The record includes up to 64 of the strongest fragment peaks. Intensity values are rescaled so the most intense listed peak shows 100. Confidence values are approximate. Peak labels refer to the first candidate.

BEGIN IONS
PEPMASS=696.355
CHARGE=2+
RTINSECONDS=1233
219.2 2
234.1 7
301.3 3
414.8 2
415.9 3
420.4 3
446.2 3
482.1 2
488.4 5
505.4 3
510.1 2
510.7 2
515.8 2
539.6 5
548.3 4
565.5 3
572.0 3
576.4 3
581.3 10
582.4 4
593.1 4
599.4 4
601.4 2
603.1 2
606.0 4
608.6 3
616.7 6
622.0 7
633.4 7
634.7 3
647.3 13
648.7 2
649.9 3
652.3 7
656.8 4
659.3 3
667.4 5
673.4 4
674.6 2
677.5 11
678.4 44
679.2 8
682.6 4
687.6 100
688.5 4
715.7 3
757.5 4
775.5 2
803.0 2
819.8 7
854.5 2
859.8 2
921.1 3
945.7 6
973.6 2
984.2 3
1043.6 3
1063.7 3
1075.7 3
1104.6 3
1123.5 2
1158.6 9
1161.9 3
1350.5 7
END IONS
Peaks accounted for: 234.1 y2, 505.4 y5, 576.4 y6, 581.3 y12++, 647.3 y7, 687.6 prec-H2O++, 757.5 y8-H2O, 775.5 y8, 1043.6 b11, 1158.6 b12
Candidate sequences:
- ETSDALKAAGVDSK: 0.99
Mods: none; Molecular formula: C57H98N16O24; Matched intensity: 39%; Bonds covered: 7 of 13; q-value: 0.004; Protein's organism: Eubacterium maltosivorans; Neutral mass: 1390.695 Da; Residues the ladder does not order: E1-T2, S3-L6, G10-V11, S13-K14

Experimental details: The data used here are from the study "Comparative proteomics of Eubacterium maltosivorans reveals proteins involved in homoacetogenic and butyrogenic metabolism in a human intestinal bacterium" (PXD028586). Sample species: Eubacterium maltosivorans. The sample: material: cells; time: late exponential phase. The proteins were cleaved with trypsin. The peptide ions were fragmented by CID; the mass spectrometer was LTQ Orbitrap. MS2 resolution: low (0.5 m/z tolerance).